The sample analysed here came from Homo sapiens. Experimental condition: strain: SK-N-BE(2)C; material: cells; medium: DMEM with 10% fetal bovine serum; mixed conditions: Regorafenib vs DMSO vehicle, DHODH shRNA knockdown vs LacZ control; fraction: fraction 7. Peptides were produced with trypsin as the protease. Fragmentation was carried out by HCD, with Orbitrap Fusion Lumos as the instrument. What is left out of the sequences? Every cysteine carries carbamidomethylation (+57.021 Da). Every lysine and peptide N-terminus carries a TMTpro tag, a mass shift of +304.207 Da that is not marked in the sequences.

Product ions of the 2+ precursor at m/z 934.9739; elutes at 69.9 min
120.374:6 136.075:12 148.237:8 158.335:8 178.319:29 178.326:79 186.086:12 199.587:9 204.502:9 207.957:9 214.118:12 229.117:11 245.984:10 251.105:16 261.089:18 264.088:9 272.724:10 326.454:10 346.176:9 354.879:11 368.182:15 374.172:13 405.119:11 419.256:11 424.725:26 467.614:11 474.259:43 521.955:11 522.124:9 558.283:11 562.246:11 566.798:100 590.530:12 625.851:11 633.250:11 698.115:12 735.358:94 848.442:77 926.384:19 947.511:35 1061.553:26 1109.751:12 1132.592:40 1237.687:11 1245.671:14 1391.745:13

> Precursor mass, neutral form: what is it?
Taking the proton mass 1.00728 off the m/z and then multiplying by 2 gives 1867.933 Da.

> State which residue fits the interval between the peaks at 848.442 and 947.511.
Gap of 99.069 observed, consistent with residue mass 99.068 for valine (V).

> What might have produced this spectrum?
NSNDIVNAIMELTM
Estimated probability: 99%

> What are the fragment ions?
m/z 735.358: b4
m/z 848.442: b5
m/z 1132.592: b8
m/z 947.511: b6
m/z 1061.553: b7
m/z 251.105: y2
m/z 1245.671: b9
m/z 374.172: internal IME
m/z 419.256: b1
m/z 346.176: y3-H2O

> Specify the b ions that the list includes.
b1, b4, b5, b6, b7, b8 and b9.

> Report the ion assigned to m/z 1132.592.
m/z 1132.592 corresponds to b8, i.e. the first 8 residues (NSNDIVNA), charge 1+.

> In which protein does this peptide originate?
Nascent polypeptide-associated complex subunit alpha (NACA, Q13765), residues 202 to 215 (shared; other genes: 1).

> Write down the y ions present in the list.
y2.